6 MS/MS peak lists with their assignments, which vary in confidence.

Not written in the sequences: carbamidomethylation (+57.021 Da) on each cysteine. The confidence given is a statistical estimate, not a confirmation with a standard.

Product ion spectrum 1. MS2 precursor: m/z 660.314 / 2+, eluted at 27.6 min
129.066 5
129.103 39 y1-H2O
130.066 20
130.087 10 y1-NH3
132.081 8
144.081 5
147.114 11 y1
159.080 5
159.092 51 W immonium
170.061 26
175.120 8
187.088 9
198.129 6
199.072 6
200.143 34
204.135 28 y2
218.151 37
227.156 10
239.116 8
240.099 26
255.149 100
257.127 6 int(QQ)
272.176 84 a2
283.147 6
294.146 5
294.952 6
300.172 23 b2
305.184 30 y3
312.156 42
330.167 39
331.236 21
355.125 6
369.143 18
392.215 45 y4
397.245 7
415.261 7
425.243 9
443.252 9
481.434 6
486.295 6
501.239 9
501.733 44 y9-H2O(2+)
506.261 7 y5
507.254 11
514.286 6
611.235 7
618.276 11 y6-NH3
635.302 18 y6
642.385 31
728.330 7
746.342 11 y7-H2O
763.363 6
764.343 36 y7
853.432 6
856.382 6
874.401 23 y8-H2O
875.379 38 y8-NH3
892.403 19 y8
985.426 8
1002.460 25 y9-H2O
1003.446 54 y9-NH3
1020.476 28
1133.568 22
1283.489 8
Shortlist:
  WLQQEQ[Deamidated]NSTGK	60%
  WLQQEQN[Deamidated]STGK	40%
These differ only in where the modification sits.
From protein: Hexosaminidase D (HEXD, Q8WVB3)
Precursor neutral mass: 1318.613 Da

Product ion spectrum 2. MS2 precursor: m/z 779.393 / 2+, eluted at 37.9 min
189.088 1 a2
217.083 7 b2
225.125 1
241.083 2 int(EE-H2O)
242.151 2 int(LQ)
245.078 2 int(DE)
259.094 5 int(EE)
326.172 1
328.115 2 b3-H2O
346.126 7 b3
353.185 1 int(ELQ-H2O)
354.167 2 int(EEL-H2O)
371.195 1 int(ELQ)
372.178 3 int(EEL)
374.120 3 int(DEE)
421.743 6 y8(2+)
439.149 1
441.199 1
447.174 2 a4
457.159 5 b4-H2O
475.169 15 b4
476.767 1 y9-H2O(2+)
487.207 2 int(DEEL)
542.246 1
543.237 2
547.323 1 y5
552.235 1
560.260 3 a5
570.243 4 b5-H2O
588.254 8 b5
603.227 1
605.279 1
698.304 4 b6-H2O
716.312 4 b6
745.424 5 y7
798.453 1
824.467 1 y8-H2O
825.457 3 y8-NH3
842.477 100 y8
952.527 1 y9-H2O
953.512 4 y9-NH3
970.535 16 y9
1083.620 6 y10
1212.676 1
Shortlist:
  TDEELQPPTTTVAR	99%
Mods: none
Formula: C65H108N18O26
Backbone bonds with an ion: 7 of 13
From protein: Serine/threonine-protein kinase PLK2 (PLK2, Q9NYY3)
Precursor neutral mass: 1556.771 Da

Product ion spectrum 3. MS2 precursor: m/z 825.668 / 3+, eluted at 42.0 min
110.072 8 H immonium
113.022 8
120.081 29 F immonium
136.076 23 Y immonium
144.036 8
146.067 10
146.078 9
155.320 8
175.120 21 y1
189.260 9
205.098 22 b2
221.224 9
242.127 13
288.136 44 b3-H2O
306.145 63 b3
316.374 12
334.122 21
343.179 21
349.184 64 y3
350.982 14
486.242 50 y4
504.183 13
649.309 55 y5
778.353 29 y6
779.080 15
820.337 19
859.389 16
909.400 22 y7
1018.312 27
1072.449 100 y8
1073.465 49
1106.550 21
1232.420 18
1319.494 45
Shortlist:
  FGTMSSM[Oxidation]SGADDTVYMEYHSSR	80%
  FGTM[Oxidation]SSMSGADDTVYMEYHSSR	10%
These differ only in where the modification sits.
From protein: General transcription and DNA repair factor IIH helicase/translocase subunit XPB (ERCC3, P19447)
Precursor neutral mass: 2473.982 Da

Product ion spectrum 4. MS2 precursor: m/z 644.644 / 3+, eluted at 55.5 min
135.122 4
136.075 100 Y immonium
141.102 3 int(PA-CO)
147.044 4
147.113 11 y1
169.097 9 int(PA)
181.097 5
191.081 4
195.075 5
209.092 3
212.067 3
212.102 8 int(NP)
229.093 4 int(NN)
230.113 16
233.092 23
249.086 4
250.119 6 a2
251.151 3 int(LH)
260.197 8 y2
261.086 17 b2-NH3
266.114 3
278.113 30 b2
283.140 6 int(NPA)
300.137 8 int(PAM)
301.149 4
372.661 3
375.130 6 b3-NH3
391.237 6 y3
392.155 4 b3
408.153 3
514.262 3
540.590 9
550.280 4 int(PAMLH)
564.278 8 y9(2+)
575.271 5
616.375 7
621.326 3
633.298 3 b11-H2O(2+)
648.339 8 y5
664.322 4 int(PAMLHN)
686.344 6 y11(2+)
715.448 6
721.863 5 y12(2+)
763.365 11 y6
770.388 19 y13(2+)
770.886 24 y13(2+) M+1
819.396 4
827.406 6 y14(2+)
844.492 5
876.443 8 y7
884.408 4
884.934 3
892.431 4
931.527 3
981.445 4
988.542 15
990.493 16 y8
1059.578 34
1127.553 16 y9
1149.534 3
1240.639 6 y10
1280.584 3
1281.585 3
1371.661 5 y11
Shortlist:
  YNNPAMLHNIDQEMLK picked at isotope +1	90%
Mods: none
Formula: C83H131N23O26S2
Backbone bonds with an ion: 13 of 15
From protein: COP9 signalosome complex subunit 3 (COPS3, Q9UNS2)
Precursor neutral mass: 1930.910 Da (M+1 peak)

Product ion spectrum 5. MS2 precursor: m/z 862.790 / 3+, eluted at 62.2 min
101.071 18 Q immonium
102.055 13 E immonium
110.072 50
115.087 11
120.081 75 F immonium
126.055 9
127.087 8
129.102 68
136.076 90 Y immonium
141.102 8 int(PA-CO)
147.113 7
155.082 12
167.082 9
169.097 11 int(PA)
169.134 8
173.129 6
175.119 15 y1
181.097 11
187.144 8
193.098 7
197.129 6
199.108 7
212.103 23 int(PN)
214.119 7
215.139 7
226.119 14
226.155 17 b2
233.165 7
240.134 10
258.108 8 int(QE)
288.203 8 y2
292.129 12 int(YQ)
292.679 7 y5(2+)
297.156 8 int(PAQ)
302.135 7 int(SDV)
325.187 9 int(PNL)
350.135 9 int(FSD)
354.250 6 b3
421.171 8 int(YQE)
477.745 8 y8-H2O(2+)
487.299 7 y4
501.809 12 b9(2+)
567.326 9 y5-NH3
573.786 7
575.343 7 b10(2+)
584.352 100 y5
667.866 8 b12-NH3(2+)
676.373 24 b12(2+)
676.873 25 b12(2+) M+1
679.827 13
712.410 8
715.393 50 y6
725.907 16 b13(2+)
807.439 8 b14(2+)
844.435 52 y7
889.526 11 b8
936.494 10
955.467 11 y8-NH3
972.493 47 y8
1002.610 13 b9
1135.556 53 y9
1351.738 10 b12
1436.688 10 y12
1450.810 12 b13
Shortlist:
  KPKPNPNLLFSDVYQEMPAQLR picked at isotope +1	90%
Mods: none
Formula: C117H185N31O33S
Backbone bonds with an ion: 14 of 21
From protein: 2-oxoisovalerate dehydrogenase subunit alpha, mitochondrial (BCKDHA, P12694)
Precursor neutral mass: 2585.348 Da (M+1 peak)

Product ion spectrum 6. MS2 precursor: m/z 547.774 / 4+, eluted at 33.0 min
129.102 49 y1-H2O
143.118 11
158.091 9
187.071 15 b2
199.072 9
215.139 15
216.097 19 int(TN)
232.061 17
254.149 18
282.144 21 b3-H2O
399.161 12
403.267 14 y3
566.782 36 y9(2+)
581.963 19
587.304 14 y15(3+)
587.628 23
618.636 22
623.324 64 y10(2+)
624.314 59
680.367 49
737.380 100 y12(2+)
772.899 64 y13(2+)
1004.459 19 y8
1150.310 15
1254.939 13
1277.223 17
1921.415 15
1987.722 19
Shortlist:
  EGLETNADIIKNENEDKQK	90%
Mods: none
Formula: C90H150N26O37
Backbone bonds with an ion: 8 of 18
From protein: Solute carrier organic anion transporter family member 1A2 (SLCO1A2, P46721)
Precursor neutral mass: 2187.067 Da

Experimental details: Material from Homo sapiens was analysed. Cleaved with trypsin. Method used for fragmentation: HCD.